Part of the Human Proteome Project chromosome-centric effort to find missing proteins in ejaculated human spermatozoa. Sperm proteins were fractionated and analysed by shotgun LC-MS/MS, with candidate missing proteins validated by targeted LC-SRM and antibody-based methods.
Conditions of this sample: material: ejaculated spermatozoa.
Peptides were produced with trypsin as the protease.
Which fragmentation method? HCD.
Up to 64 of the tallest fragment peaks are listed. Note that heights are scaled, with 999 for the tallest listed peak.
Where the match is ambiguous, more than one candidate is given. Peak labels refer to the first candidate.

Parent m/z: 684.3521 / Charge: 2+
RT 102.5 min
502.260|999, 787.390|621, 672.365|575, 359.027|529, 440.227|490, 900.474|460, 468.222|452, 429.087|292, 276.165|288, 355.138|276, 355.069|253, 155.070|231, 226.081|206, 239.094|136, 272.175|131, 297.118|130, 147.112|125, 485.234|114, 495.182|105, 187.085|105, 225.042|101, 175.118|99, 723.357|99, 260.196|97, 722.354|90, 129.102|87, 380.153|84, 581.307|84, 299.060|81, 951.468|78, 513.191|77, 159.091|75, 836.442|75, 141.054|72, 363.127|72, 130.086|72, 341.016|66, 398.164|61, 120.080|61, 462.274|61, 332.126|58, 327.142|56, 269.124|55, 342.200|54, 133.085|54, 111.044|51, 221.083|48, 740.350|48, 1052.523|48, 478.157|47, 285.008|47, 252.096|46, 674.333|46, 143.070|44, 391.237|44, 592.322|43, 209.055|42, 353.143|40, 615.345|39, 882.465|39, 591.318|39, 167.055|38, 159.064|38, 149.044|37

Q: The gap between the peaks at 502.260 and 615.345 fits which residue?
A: The observed gap, 113.085, agrees with the residue mass of leucine or isoleucine (L/I), 113.084.

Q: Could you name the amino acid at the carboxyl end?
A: R, that is, arginine.

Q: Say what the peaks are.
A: 175.118 (y1 +R), 276.165 (y2 +T), 502.260 (y4 +PE), 615.345 (y5 +I), 672.365 (y6 +G), 787.390 (y7 +D), 900.474 (y8 +L), 355.138 (b3 +(pyro)-QGW), 468.222 (b4 +I), 581.307 (b5 +L), 485.234 (y4-NH3), 882.465 (y8-H2O), 591.318 (y10-H2O++), 327.142 (a3), 440.227 (a4), 342.200 (ILD internal), 159.091 (imm(W))

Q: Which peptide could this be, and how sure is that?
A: (pyro)-QGWILDGIPETR
Estimated confidence: high, 99%
Other possibilities: none close

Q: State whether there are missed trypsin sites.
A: No.

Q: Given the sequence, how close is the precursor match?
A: +1.1 ppm, based on a calculated m/z of 684.3513.